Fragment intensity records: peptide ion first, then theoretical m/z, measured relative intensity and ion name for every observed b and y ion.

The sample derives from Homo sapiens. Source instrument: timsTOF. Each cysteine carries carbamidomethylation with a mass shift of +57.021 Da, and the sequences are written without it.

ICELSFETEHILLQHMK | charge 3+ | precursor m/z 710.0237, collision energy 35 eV
274.122 79 b2
278.153 44 y2
403.165 76 b3
415.212 30 y3
510.295 62 y8++
543.271 57 y4
574.816 57 y9++
623.774 45 b10++
656.355 40 y5
763.395 38 y12++
769.439 60 y6
806.911 100 y13++
857.429 100 b14++
863.453 63 y14++
882.523 51 y7
927.975 48 y15++
1007.990 60 y16++
1019.582 19 y8
1249.672 42 y10
1378.715 8 y11

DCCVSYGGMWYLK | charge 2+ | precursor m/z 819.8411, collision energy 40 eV
423.260 44 y3
436.096 71 b3
535.164 26 b4
609.340 60 y4
854.423 82 y7
1017.486 100 y8
1104.518 84 y9

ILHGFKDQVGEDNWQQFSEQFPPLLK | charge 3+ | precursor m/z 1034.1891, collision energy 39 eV
364.234 29 b3
470.334 30 y4
567.386 100 y5
568.324 32 b5
667.361 26 y11++
714.455 19 y6
811.446 26 b7
820.397 40 b14++
842.513 19 y7
884.426 33 b15++
939.505 12 b8
948.455 26 b16++
1058.588 4 y9
1065.506 31 b18++
1194.056 36 b20++
1205.656 46 y10
1224.637 43 b11
1267.590 37 b21++
1453.707 22 b13

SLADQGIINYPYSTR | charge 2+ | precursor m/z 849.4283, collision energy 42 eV
515.246 48 b5
526.262 81 y4
572.267 49 b6
623.315 100 y5
786.378 45 y6
900.421 54 y7
912.479 59 b9
1013.505 32 y8
1126.589 45 y9
1183.611 44 y10
1311.669 25 y11

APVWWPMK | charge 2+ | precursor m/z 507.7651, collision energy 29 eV
278.153 47 y2
375.206 100 y3
454.245 54 b4
561.285 51 y4
747.365 50 y5
846.433 6 y6
868.417 29 b7
943.486 16 y7

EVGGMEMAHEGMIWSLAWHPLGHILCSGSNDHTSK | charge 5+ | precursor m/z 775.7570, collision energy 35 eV
845.375 29 y8
932.407 100 y9
1023.484 68 y18++
1059.003 87 y19++
1115.545 59 y20++
1205.521 75 y11

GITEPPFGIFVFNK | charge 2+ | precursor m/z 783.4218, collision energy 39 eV
272.160 67 b3
401.203 77 b4
408.224 69 y3
498.256 100 b5
507.293 35 y4
595.309 56 b6
654.361 55 y5
742.377 91 b7
824.466 38 y7
971.535 55 y8
1068.588 71 y9
1165.641 50 y10
1395.731 61 y12

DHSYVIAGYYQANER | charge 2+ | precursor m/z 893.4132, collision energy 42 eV
253.093 86 b2
340.125 32 b3
489.242 24 y4
503.188 74 b4
602.257 100 b5
617.300 31 y5
715.341 31 b6
780.363 5 y6
786.378 19 b7
843.400 25 b8
943.427 15 y7
1000.448 5 y8
1071.485 33 y9
1169.526 5 b10
1184.569 36 y10
1283.638 43 y11
1533.733 18 y13

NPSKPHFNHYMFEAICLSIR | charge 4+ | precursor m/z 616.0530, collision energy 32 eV
299.135 17 b3
375.235 29 y3
488.319 43 y4
530.260 30 b9++
611.791 36 b10++
648.350 100 y5
677.311 15 b11++
750.846 21 b12++
761.434 23 y6
815.367 26 b13++
832.471 14 y7
850.886 20 b14++
922.453 20 b8
961.514 17 y8
1017.987 38 y16++
1108.582 26 y9
1222.575 21 b10

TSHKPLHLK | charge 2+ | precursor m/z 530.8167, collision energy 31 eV
260.197 75 y2
326.146 100 b3
397.256 23 y3
454.241 76 b4
551.294 51 b5
607.393 98 y5
664.378 44 b6
735.488 60 y6
801.437 81 b7
872.547 75 y7
914.521 35 b8

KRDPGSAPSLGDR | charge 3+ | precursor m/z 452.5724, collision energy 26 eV
322.672 60 y6++
347.167 39 y3
356.690 100 b7++
400.230 32 b3
405.217 64 b8++
460.251 91 y4
497.283 26 b4
536.257 36 y11++
547.283 70 y5
641.337 20 b6
644.336 36 y6
712.374 17 b7
715.373 44 y7
802.405 18 y8

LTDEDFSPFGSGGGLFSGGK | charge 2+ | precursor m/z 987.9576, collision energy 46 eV
330.166 67 b3
348.188 41 y4
459.209 25 b4
495.256 93 y5
574.235 56 b5
608.340 20 y6
721.304 51 b6
722.383 77 y8
779.405 64 y9
808.336 50 b7
866.437 44 y10
905.389 35 b8
923.458 69 y11
1052.457 87 b9
1070.526 36 y12
1109.479 72 b10
1167.579 100 y13
1196.511 16 b11
1254.611 38 y14
1401.680 37 y15
1480.659 17 b15

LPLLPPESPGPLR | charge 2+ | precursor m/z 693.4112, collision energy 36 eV
324.228 79 b3
437.312 92 b4
534.365 82 b5
539.330 40 y5
626.362 42 y6
755.405 100 y7
852.457 33 y8
949.510 75 y9
1062.594 18 y10
1175.678 51 y11